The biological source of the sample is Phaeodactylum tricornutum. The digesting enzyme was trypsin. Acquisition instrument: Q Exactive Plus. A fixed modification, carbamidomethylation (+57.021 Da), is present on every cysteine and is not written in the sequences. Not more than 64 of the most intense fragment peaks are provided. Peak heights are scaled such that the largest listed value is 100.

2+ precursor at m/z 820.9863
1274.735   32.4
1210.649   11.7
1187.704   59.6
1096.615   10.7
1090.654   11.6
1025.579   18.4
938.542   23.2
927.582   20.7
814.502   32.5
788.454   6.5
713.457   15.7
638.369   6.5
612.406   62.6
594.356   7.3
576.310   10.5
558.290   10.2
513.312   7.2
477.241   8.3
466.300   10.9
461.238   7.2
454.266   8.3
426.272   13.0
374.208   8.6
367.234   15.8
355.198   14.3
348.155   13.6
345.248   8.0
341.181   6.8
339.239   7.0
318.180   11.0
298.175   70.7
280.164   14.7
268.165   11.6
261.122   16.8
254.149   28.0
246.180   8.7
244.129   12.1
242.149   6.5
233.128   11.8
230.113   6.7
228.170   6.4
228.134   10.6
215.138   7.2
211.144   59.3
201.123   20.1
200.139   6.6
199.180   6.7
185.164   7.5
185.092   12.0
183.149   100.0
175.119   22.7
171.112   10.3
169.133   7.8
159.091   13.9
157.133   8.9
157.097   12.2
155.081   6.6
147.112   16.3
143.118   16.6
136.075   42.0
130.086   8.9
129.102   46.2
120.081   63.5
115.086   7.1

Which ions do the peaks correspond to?
147.112 y1; 246.180 y2; 345.248 y3; 612.406 y6; 713.457 y7; 814.502 y8; 927.582 y9; 1090.654 y10; 1187.704 y11; 594.356 y11++; 1274.735 y12; 157.097 b2; 254.149 b3; 367.234 b4; 454.266 b5; 130.086 y1-NH3; 228.170 y2-H2O; 129.102 a2; 339.239 a4; 426.272 a5; 268.165 internal PGI; 280.164 internal PIS-H2O; 298.175 internal PIS; 348.155 internal SPY; 374.208 internal PYL; 461.238 internal ISPY; 466.300 internal PGIVV; 558.290 internal PISPY; 136.075 Y immonium

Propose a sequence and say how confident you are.
GVPISPYLTTPGIVVK
Confidence: 0.99

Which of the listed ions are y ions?
y1, y2, y3, y6, y7, y8, y9, y10, y11 and y12.

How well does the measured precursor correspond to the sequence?
That is an error of +1.9 ppm, since the calculated m/z is 820.9847.